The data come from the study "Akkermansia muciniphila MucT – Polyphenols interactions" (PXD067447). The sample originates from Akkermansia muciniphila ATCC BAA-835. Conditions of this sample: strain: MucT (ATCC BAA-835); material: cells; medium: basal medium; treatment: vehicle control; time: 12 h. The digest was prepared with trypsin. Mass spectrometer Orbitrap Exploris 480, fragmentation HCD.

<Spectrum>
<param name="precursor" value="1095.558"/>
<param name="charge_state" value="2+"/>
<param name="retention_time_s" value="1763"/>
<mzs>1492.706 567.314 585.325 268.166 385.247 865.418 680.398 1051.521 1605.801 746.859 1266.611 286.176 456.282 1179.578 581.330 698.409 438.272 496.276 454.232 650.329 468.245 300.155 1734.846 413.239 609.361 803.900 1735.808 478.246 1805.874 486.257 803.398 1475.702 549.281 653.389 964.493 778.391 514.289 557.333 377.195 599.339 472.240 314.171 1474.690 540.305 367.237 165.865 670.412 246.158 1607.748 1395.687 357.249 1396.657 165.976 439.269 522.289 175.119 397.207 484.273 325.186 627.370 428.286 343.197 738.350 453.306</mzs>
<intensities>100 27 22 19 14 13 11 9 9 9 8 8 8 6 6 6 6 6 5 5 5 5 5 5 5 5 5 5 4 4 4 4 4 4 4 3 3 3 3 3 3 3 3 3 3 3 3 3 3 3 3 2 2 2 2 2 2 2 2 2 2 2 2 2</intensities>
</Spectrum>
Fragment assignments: y1 +R (175.119); y2 +A (246.158); y3 +M (377.195); y4 +T (478.246); y5 +A (549.281); y6 +T (650.329); y7 +Q (778.391); y8 +S (865.418); y9 +V (964.493); y10 +S (1051.521); y11 +Q (1179.578); y12 +S (1266.611); y14 +PE (1492.706); y14^2 (746.859); y15 +L (1605.801); y15^2 (803.398); y16 +E (1734.846); y17 +A (1805.874); b3 +ATI (286.176); b4 +V (385.247); b5 +A (456.282); b6 +E (585.325); b7 +L (698.409); y14-H2O (1474.690); y14-NH3^2 (738.350); b3-H2O (268.166); b4-H2O (367.237); b5-H2O (438.272); b6-H2O (567.314); b7-H2O (680.398); a4 (357.249); a5 (428.286); a6 (557.333); a7 (670.412); VAE internal (300.155); AEL internal (314.171); IVAE internal (413.239); y15^2 iso1 (803.900); y14-H2O iso1 (1475.702)
Possible sequences:
- ATIVAELPESQSVSQTATMAR, probability 0.99
Molecular formula: C91H156N26O34S; Theoretical neutral mass: 2189.0998 Da; Explained intensity: 81%; Protein: Ice-binding protein C-terminal domain-containing protein (Amuc_0789, B2UQ88); Position in protein: 7-27; Precursor neutral mass: 2189.101 Da; Peptide ends: one end was not made by the enzyme